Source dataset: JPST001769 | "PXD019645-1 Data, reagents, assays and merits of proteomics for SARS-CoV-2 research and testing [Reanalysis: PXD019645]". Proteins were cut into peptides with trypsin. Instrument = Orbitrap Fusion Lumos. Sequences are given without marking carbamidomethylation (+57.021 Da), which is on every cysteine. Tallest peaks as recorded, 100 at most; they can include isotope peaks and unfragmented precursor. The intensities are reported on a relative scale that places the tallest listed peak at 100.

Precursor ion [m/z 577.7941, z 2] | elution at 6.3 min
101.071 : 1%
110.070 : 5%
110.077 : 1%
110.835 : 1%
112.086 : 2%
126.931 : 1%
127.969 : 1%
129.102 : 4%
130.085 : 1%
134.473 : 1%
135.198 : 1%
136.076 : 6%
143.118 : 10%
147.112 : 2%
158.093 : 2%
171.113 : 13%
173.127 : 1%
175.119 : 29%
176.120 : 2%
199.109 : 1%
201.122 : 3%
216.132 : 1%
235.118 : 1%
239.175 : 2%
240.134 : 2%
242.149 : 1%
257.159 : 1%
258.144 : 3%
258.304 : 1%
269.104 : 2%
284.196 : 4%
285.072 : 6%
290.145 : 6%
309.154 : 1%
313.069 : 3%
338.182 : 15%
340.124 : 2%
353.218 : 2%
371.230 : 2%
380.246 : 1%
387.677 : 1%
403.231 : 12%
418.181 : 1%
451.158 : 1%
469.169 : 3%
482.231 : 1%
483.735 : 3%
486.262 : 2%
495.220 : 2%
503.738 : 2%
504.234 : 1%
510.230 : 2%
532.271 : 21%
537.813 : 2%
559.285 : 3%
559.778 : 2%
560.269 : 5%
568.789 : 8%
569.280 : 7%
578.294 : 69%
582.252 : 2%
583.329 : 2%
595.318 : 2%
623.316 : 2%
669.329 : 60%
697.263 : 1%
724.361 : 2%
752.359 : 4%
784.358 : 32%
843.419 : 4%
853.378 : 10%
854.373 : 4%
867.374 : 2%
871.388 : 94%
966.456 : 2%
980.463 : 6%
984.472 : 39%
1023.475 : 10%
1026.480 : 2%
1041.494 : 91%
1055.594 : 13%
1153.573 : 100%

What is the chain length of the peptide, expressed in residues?
10 residues in total.

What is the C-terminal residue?
R = arginine.

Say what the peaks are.
mz,ion
175.119,y1
290.145,y2
403.231,y3
532.271,y4
669.329,y5
784.358,y6
871.388,y7
984.472,y8
1041.494,y9
171.113,b2
284.196,b3
371.230,b4
623.316,b6
752.359,b7
980.463,b9
158.093,y1-NH3
853.378,y7-H2O
966.456,y8-H2O
483.735,y8-H2O++
1023.475,y9-H2O
353.218,b4-H2O
143.118,a2
595.318,a6
724.361,a7
568.789,precursor-H2O++
569.280,precursor-NH3++
173.127,internal LS-CO
201.122,internal LS
240.134,internal GLS-H2O
258.144,internal GLS
340.124,internal SDH
469.169,internal SDHE
495.220,internal DHEI
110.070,Imm-H
112.086,Imm-R-NH3
176.120,y1 iso1
854.373,y7-H2O iso1

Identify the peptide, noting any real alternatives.
LGLSDHEIDR
Confidence: almost certain

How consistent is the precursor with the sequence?
Calculation gives m/z 577.7937, hence an error of +0.8 ppm.

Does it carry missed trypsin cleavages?
No missed cleavages.

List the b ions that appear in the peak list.
b2, b3, b4, b6, b7 and b9.